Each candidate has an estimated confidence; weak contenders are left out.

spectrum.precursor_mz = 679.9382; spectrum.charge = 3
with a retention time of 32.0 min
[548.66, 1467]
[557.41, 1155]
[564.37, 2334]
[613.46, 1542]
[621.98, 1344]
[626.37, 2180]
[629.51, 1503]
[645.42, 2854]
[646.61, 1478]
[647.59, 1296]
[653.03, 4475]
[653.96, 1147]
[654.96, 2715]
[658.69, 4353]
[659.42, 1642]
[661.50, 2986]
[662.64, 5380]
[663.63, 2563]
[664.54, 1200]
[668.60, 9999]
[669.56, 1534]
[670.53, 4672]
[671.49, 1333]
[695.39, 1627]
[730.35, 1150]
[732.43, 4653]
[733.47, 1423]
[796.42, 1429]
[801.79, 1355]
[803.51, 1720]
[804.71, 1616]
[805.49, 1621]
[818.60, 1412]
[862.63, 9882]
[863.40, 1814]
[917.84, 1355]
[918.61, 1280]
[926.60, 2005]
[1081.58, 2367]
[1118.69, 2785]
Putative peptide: WQDYHHMDETMQM[Oxidation]NR (confidence 90%); else WQDYHHMDETM[Oxidation]QMNR (confidence 10%)
Modifications: oxidation on M13 | Elemental formula: C84H120N26O28S3 | Error: +0.0 ppm | Intensity explained: 25% | Bond coverage: 8 of 14 | Observed mass: 2036.793 Da | Order taken from the database: D3-H5, H6-D8, M13-R15
Assigned peaks, assuming the first: [(557.41, "b8++"), (564.37, "y4"), (621.98, "b9++ or b14+++"), (654.96, "y10++"), (695.39, "y5"), (730.35, "b5"), (796.42, "y6"), (801.79, "b12++"), (862.63, "y13++"), (926.60, "y14++")]

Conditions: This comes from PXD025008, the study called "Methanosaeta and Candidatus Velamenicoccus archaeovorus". Sample conditions: run type: fraction series; organism: Methanosaeta and Candidatus Velamenicoccus archaeovorus (enrichment culture); material: cells; medium: methanogenic medium with limonene as carbon source; fraction: gel slice 10. Protease used: trypsin. Instrument and fragmentation method: LTQ Orbitrap Velos, CID. Fragments were measured at unit resolution, so match them within 0.5 m/z.